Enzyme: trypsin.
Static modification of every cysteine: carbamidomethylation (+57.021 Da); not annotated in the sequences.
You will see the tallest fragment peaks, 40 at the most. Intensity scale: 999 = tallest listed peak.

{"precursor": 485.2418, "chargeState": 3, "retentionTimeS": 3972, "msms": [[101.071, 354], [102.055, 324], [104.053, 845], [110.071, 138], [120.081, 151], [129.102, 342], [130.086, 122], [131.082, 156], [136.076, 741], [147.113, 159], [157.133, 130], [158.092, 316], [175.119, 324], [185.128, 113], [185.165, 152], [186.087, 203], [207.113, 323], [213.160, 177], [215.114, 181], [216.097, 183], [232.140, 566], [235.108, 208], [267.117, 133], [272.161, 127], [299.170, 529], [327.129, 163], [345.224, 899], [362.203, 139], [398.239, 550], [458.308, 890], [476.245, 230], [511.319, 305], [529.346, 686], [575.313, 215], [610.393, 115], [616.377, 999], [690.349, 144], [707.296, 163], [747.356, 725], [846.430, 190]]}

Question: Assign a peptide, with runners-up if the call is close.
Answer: YAQSGAEMSALLGR
ID confidence: high

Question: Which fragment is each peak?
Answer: imm Q 101.07, imm E 102.06, imm M 104.05, imm Y 136.08, int. AL-CO 157.13, y1-NH3 158.09, y1 175.12, int. AL 185.13, a2 207.11, y2-NH3 215.11, int. QS 216.10, y2 232.14, b2 235.11, int. SAL 272.16, y3 345.22, y4 458.31, y5 529.35, y6 616.38, b7 707.30
Likely co-fragmented peptide: NAIVLVVGDVNSQK [z=3] - y1 147.11, b2 186.09, b3 299.17, y3 362.20, b4 398.24, y4 476.25, y5 575.31, b6 610.39, y8 846.43